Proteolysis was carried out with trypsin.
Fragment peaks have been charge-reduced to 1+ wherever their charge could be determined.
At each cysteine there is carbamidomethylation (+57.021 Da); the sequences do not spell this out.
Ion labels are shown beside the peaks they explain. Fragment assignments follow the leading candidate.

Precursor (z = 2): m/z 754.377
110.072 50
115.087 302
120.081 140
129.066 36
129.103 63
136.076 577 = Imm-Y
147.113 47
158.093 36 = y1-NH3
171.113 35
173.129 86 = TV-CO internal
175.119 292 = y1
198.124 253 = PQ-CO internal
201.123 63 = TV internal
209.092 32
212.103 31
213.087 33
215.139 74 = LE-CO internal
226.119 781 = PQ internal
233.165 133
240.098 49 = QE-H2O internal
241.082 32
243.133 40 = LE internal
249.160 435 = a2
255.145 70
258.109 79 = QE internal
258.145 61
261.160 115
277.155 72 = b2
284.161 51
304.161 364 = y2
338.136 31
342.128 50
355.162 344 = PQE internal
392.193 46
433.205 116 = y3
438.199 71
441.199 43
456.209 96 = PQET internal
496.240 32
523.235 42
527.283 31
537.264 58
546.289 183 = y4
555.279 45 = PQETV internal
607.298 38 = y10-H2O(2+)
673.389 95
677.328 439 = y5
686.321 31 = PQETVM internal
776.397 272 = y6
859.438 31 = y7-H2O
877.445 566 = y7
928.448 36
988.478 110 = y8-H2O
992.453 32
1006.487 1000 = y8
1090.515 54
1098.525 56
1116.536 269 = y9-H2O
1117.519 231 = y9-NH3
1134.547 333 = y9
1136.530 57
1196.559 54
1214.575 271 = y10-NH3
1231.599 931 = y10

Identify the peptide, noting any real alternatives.
LYPQETVMLEER
Conf.: secure

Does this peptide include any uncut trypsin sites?
Missed sites: 0.

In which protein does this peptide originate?
FAS-associated factor 1 isoform X1 (LOC118265774, A0A9R0DPV7, Spodoptera frugiperda), residues 634 to 645; number of other genes with the same peptide: 2.